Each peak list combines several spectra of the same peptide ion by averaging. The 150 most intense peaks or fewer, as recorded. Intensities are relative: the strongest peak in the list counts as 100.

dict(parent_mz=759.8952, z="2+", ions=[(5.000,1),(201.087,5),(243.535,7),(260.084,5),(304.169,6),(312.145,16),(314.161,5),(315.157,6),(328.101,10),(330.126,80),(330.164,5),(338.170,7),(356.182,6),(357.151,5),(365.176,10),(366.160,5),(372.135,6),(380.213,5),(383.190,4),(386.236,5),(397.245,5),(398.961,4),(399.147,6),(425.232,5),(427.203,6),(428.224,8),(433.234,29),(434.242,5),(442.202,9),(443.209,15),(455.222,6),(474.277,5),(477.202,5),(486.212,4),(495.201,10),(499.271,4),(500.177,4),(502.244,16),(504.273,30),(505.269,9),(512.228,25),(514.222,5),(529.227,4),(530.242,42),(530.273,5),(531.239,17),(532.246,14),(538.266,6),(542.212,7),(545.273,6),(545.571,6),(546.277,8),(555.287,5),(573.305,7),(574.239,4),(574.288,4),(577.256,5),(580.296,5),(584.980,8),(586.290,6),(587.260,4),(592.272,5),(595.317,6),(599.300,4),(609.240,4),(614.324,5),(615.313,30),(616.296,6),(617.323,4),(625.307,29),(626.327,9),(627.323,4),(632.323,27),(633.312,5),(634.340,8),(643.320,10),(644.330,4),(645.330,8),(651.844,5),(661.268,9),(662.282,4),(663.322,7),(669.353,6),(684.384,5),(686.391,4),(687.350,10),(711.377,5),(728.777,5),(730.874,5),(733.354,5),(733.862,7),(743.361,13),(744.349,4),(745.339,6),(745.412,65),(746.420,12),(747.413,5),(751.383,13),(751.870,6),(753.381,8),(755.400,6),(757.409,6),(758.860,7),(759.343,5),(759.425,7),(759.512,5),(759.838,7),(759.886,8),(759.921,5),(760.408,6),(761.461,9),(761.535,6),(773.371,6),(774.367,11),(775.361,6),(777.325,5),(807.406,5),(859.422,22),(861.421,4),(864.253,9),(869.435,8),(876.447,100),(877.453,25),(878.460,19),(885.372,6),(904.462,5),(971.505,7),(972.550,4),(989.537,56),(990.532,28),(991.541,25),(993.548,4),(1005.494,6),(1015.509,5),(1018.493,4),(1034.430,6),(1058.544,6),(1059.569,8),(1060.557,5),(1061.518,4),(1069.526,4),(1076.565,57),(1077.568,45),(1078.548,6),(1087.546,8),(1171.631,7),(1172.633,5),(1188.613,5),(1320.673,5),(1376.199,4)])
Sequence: AEELSLMLQATQGK - 99%
Modified residues: none
Molecular formula: C64H111N17O23S
Matched intensity: 60%
Bonds covered: 9 of 13
Order taken from the database: A1-E2, T11-K14
Marked peaks: 201.087 b2, 315.157 y3-NH3, 330.126 b3, 330.164 internal ELS, 433.234 y4, 434.242 y4 M+1, 443.209 b4, 502.244 a5, 504.273 y5, 505.269 y5 M+1, 512.228 b5-H2O, 530.242 b5, 530.273 y10-NH3^2+, 531.239 b5 M+1, 595.317 y11^2+, 614.324 y6-H2O, 615.313 y6-NH3, 625.307 b6-H2O, 632.323 y6, 643.320 b6, 644.330 b6 M+1, 745.412 y7, 746.420 y7 M+1, 747.413 y7 M+2, 751.383 precursor-NH3^2+, 759.886 precursor^2+, 774.367 b7, 775.361 b7 M+1, 859.422 y8-NH3, 869.435 b8-H2O, 876.447 y8, 877.453 y8 M+1, 878.460 y8 M+2, 971.505 y9-H2O, 989.537 y9, 990.532 y9 M+1, 991.541 y9 M+2, 1015.509 b9, 1058.544 y10-H2O, 1059.569 y10-NH3, 1060.557 y10-NH3 M+1, 1069.526 b10-NH3, 1076.565 y10, 1077.568 y10 M+1, 1171.631 y11-H2O, 1172.633 y11-H2O M+1

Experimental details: The sample comes from Zea mays. Fragmentation mode: CID.